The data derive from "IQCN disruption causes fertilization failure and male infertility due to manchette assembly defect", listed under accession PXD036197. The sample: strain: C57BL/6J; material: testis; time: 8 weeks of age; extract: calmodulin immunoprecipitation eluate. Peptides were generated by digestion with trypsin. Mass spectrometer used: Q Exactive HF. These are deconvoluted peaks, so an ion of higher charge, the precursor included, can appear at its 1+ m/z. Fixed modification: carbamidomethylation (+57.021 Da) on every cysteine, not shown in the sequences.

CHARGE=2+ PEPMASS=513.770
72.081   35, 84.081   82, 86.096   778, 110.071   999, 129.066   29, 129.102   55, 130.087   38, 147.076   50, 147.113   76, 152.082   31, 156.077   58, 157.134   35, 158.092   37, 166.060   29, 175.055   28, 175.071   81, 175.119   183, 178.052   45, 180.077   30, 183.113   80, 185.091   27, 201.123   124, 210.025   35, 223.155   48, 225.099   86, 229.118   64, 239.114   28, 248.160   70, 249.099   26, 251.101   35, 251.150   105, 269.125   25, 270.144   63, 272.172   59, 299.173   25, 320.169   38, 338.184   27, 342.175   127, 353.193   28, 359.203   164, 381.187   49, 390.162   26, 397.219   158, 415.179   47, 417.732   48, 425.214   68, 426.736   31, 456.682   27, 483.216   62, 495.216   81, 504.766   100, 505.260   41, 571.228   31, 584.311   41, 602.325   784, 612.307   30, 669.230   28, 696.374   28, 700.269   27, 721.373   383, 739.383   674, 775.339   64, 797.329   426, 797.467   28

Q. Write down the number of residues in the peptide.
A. Peptide length = 10 residues.

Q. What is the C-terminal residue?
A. R, that is, arginine.

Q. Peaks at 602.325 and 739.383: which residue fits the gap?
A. Taking the difference yields 137.058, in agreement with histidine (H), residue mass 137.059.

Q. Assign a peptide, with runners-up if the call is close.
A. SSLHSGVPSR (prob. 98%)

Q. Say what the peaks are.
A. immonium H 110.071, y6+ 602.325, immonium L/I 86.096, y7+ 739.383, y7-H2O+ 721.373, y1+ 175.119, y3+ 359.203, a4+ 397.219, y3-NH3+ 342.175, int SL 201.123, int LH 251.150, p-H2O++ 504.766, int HS 225.099, b2+ 175.071, int SL-H2O 183.113, b4+ 425.214, b3-H2O+ 270.144, a2+ 147.076, int HSGV 381.187, int LH-CO 223.155, y8-H2O++ 417.732, p-NH3++ 505.260, y6-H2O+ 584.311, int SLH-H2O 320.169, y1-NH3+ 158.092, immonium V 72.081, y8++ 426.736, int PS 185.091, int SLH 338.184

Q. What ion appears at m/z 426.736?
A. The identity of the m/z 426.736 peak is y8++: the last 8 residues (LHSGVPSR), charge 2+.

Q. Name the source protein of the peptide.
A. Ig kappa chain V-V region MOPC 173 (P01643), residues 52 to 61; number of other genes with the same peptide: 3.

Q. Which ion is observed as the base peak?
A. Ion immonium H is the peak at m/z 110.071: the immonium ion of histidine.